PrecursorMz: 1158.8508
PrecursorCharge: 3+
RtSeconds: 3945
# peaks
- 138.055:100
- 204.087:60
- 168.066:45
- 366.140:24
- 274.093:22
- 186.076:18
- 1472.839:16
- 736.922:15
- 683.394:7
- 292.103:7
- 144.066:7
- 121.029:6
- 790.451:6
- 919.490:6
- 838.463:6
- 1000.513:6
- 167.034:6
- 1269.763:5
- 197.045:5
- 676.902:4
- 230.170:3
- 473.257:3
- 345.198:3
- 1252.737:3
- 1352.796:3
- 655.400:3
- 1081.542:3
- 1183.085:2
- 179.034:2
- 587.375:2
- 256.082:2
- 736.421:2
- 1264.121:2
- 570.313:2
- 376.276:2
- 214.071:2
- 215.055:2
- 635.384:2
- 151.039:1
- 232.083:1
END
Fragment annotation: 376.276 [y1] | 587.375 [y3] | 345.198 [b1] | 473.257 [b2] | 570.313 [b3] | 683.394 [b4] | 655.400 [a4] | 138.055 [HexNAc fragment oxonium] | 144.066 [HexNAc fragment oxonium] | 168.066 [HexNAc-2H2O oxonium] | 186.076 [HexNAc-H2O oxonium] | 204.087 [HexNAc oxonium] | 274.093 [NeuAc-H2O oxonium] | 292.103 [NeuAc oxonium] | 366.140 [HexHexNAc oxonium] | 635.384 [Y0++] | 736.922 [Y1++] | 838.463 [Y2++] | 919.490 [Y3++] | 1000.513 [Y4++] | 1081.542 [Y5++] | 1269.763 [Y0] | 1472.839 [Y1] | 230.170 [intact tag]
Proposed sequence: [TMT6plex]-DQPIPN[Glycan:HexNAc4Hex5NeuAc2]K[TMT6plex]
Chance of being right: 0.90
Elemental formula: C135[13C]8H234N18[15N]2O77; Monoisotopic mass: 3473.5219 Da; Precursor mass error: +2.5 ppm; Cleavages seen: 5 of 6; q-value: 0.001; From protein: Pregnancy zone protein-like (PZP, A0ABI7YCX2); Species: Felis catus; Measured neutral mass: 3473.531 Da

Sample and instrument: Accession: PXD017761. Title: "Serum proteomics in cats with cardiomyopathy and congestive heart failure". The sample under study is from Felis catus. Sample conditions: material: serum. Digestion: trypsin. Acquisition instrument: Q Exactive.